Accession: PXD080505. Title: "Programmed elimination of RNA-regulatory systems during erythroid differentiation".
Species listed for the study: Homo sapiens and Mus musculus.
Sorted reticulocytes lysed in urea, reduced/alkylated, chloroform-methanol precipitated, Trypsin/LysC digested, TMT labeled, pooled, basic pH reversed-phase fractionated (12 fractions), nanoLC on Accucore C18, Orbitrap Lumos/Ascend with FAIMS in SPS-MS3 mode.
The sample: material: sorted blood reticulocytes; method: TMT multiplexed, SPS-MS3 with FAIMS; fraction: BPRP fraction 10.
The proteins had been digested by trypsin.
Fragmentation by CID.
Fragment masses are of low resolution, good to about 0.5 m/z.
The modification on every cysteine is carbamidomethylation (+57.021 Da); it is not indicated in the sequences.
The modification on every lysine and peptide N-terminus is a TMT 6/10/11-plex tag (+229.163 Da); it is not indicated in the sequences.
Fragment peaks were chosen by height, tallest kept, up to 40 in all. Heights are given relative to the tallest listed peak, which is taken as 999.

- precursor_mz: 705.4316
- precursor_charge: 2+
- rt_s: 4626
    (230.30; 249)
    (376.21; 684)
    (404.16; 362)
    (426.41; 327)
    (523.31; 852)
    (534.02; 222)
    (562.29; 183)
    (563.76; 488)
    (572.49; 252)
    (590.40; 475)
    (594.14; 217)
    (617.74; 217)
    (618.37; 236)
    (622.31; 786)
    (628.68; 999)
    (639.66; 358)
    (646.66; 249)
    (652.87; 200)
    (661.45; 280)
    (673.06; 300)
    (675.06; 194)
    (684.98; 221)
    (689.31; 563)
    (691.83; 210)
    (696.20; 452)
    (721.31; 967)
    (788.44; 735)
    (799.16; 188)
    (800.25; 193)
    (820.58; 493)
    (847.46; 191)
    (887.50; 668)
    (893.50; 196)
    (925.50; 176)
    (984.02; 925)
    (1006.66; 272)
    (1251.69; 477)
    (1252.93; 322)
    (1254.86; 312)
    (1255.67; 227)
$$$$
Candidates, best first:
* SSWVVVFK (prob. 99%)
Elemental formula: C63[13C]8H110N12[15N]2O15 | Matched intensity: 47% | Cleavages seen: 5 of 7 | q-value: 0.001 | Order taken from the database: S1-S2, F7-K8
Fragment matches:
- 376.21: y1 or a2
- 404.16: b2
- 523.31: y2
- 562.29: a3
- 590.40: b3
- 622.31: y3
- 689.31: b4
- 696.20: precursor-H2O++
- 721.31: y4
- 788.44: b5
- 820.58: y5
- 887.50: b6
- 1006.66: y6